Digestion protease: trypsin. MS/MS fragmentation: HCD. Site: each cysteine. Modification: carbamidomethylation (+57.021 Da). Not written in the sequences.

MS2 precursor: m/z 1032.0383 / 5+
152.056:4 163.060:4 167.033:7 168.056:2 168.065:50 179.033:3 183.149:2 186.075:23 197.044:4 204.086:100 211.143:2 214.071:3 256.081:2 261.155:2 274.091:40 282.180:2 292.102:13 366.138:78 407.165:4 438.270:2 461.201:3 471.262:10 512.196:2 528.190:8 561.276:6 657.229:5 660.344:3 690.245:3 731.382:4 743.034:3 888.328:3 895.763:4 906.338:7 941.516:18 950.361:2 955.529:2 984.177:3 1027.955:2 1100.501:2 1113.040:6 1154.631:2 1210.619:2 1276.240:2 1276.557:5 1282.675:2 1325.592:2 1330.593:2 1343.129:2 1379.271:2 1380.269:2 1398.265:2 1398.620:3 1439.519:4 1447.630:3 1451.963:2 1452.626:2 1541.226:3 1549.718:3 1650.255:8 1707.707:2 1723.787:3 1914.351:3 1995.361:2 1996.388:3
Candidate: M[Oxidation]HYDQSQPPYYN[Glycan:HexNAc4Hex5Fuc1NeuAc1]VTAMNVPIAVWNGGK
Conf.: highly likely, 90%
Mods: oxidation on M1 and an N-glycan of composition HexNAc4Hex5Fuc1NeuAc1 on N12 | Precursor error: -1.3 ppm | Bonds covered: 7 of 26 | Measured neutral mass: 5155.155 Da
Assigned peaks: [(168.065, "ox HexNAc-2H2O"), (183.149, "internal PI-CO"), (186.075, "ox HexNAc-H2O"), (204.086, "ox HexNAc"), (211.143, "internal PI"), (261.155, "y3"), (274.091, "ox NeuAc-H2O"), (282.180, "internal PIA"), (292.102, "ox NeuAc"), (366.138, "ox HexHexNAc"), (471.262, "y9^2+"), (512.196, "ox HexHexNAcFuc"), (528.190, "ox Hex2HexNAc"), (561.276, "y5"), (657.229, "ox HexHexNAcNeuAc"), (660.344, "y6"), (731.382, "y7"), (888.328, "b7-H2O"), (906.338, "b7"), (941.516, "y9"), (1100.501, "Y1^3+"), (1154.631, "y11"), (1276.240, "Y4^3+"), (1650.255, "Y1^2+")]